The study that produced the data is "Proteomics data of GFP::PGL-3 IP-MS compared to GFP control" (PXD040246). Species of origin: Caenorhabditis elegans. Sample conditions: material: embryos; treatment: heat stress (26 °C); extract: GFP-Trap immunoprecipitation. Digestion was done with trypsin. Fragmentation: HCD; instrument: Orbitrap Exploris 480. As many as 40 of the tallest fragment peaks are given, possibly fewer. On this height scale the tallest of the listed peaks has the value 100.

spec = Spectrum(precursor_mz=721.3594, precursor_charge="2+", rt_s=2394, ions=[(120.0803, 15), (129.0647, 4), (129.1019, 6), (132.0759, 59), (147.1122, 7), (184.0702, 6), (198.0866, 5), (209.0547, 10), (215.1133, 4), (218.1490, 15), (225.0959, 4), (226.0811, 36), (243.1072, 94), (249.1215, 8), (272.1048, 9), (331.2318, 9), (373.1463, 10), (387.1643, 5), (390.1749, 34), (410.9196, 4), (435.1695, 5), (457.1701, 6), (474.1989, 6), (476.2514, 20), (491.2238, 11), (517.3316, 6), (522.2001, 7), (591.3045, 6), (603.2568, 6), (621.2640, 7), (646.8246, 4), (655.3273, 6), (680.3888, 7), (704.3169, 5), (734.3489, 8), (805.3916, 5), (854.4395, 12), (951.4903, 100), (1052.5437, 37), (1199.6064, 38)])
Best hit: NQFTPC(+71.04)YSVLAK
Confidence: 0.90
Competing matches: none in contention
Mods: propionamide on C6; Formula: C65H100N16O19S; Theoretical neutral mass: 1440.7071 Da; Mass error: -2.0 ppm; Cleavages seen: 9 of 11; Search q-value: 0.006; Protein: Vitellogenin-6 (vit-6, P18948); Protein positions: 1359-1370; Stretches of unproven order: N1-Q2, S8-V9
Peak labels: y(8) at 951.4903, b(2) at 243.1072, y(10) at 1199.6064, y(9) at 1052.5437, b(2)-NH3 at 226.0811, b(3) at 390.1749, y(8)²⁺ at 476.2514, y(2) at 218.1490, imm. F at 120.0803, y(7) at 854.4395, b(4) at 491.2238, b(3)-NH3 at 373.1463, int. PC(+71.04) at 272.1048, y(3) at 331.2318, int. FT at 249.1215, int. PC(+71.04)YSVL at 734.3489, int. PC(+71.04)YS at 522.2001, y(6) at 680.3888, y(1) at 147.1122, int. PC(+71.04)YSV at 621.2640, y(5) at 517.3316, y(10)-H2O²⁺ at 591.3045, y(11)-H2O²⁺ at 655.3273, y(1)-H2O at 129.1019, b(4)-NH3 at 474.1989, int. PC(+71.04)Y at 435.1695, a(2) at 215.1133, b(2)-H2O at 225.0959